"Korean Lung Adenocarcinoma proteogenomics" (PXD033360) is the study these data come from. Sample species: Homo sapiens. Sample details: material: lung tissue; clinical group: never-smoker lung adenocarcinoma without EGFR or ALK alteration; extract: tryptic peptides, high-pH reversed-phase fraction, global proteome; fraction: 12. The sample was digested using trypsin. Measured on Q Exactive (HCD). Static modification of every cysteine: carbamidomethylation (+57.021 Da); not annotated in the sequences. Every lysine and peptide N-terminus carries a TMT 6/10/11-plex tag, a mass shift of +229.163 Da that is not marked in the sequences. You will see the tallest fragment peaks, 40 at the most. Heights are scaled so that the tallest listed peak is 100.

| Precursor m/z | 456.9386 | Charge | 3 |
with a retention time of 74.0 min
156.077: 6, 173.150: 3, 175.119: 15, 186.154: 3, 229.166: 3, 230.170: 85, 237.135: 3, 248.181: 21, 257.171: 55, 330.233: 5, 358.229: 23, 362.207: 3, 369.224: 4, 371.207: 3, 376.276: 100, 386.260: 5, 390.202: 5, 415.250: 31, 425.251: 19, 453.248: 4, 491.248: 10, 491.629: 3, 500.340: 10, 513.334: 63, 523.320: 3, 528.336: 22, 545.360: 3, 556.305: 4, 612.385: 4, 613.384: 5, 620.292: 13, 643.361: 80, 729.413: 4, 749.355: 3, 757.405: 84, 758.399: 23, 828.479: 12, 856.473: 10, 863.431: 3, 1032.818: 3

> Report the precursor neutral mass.
The neutral mass is 1367.794 Da, from (m/z − 1.00728) × 3.

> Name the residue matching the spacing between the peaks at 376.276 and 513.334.
The gap equals 137.058 and corresponds to histidine (H), which has a residue mass of 137.059.

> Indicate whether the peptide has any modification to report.
No, none to report.

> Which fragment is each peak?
[(376.28, "y1"), (230.17, "whole tag"), (757.41, "b5"), (643.36, "b4"), (513.33, "y2"), (257.17, "y2++"), (415.25, "b2"), (358.23, "b1"), (528.34, "b3"), (828.48, "a6"), (856.47, "b6"), (500.34, "a3"), (330.23, "a1"), (729.41, "a5"), (237.14, "internal-VH")]

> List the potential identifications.
QGLDNVHK
Estimated probability: 0.99
Competing matches: none

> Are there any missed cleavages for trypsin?
None present.

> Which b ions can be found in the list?
b1, b2, b3, b4, b5 and b6.

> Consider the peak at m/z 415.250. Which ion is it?
m/z 415.250 corresponds to b2, i.e. the first 2 residues (QG), charge 1+.